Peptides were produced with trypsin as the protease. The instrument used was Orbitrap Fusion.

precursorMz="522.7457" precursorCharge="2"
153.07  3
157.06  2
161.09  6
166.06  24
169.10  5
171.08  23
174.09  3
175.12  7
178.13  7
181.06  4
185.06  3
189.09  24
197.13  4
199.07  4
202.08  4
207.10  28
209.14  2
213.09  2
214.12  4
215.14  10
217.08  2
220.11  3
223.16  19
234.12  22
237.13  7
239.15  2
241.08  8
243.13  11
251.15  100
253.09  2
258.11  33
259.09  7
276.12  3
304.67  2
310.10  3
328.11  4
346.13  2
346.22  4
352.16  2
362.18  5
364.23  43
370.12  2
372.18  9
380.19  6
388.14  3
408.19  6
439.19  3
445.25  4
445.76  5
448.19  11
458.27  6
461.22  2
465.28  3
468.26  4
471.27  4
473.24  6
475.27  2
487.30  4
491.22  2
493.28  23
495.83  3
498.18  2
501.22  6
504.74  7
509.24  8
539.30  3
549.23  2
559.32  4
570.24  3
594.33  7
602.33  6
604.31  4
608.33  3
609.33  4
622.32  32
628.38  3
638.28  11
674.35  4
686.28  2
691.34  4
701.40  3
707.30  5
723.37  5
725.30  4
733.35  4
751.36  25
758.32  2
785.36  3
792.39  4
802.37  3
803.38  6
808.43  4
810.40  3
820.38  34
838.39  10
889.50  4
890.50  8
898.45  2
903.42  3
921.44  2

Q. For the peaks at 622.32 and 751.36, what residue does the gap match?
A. The gap comes to 129.04. The residue that fits is glutamate (E), residue mass 129.04.

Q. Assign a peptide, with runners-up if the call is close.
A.
  LHLEEESTS | 99%

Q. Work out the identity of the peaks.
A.
b2 251.15
b3 364.23
b7-H2O 820.38
b5 622.32
y2 207.10
b6 751.36
y2-H2O 189.09
b4 493.28
a2 223.16
b7 838.39
internal HLEE 509.24
a5 594.33
internal HLE 380.19
internal LEEE 501.22
a6 723.37
internal HLE-H2O 362.18
internal ES-H2O 199.07
internal EES-H2O 328.11
b5-H2O 604.31
b6-H2O 733.35
b3-H2O 346.22
a7 810.40
internal EEE 388.14
a4 465.28
y3-H2O 276.12
b8-H2O 921.44
internal ES 217.08
internal EES 346.13
b8-H2O^2 461.22
internal EEE-H2O 370.12
b4-H2O 475.27
Another precursor seems to contribute: ELEDTPSVR, charge 2, m/z 523.26; its peaks: y1 175.12, b2 243.13, b3 372.18, y4 458.27, y5 559.32, y6 674.35, y7 803.38